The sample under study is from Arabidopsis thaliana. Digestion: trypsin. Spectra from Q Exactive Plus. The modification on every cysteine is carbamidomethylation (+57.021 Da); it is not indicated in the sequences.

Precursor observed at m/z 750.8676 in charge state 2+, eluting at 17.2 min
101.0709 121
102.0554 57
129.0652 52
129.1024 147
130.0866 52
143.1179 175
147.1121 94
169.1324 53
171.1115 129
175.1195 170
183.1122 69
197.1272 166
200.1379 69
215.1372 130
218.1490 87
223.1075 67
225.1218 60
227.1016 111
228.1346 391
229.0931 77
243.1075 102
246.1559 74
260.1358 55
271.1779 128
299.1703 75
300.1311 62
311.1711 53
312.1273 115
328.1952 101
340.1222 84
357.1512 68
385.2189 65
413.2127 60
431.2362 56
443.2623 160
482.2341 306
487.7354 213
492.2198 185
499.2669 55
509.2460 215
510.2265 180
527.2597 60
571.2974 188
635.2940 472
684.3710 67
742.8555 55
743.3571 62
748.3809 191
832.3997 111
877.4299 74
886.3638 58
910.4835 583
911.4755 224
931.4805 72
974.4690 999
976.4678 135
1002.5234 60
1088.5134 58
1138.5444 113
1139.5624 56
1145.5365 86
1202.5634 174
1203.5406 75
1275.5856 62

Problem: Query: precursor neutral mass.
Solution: 1499.721 Da, which is the difference m/z − 1.00728 multiplied by 2.

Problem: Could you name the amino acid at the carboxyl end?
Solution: R, arginine.

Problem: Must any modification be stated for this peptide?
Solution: Reportable modification: yes; oxidation on M12.

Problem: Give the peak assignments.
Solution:
101.0709,internal GA-CO
102.0554,imm(E)
129.0652,internal GA
143.1179,a2
171.1115,b2
175.1195,y1
200.1379,a3
227.1016,internal PE
228.1346,b3
229.0931,internal GGN
243.1075,internal GAGG
246.1559,y2
271.1779,a4
299.1703,b4
300.1311,internal AGGN
385.2189,a6
413.2127,b6
431.2362,y4
487.7354,y9(2+)
509.2460,b7-H2O
510.2265,b7-NH3
527.2597,b7
571.2974,y6-CH4SO
635.2940,y6
748.3809,y7
877.4299,y8
974.4690,y9
1088.5134,y10
1145.5365,y11
1202.5634,y12

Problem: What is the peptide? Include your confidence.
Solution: GLGAGGNPEIGM[Oxidation]NAAR (confident, 99%)

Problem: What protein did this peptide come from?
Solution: Cell division protein FtsZ homolog 2-1, chloroplastic (FTSZ2-1, O82533), residues 177 to 192 (not unique: other genes encoding it, 1).

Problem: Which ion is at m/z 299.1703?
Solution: The peak at m/z 299.1703 belongs to b4, i.e. the first 4 residues (GLGA), charge 1+.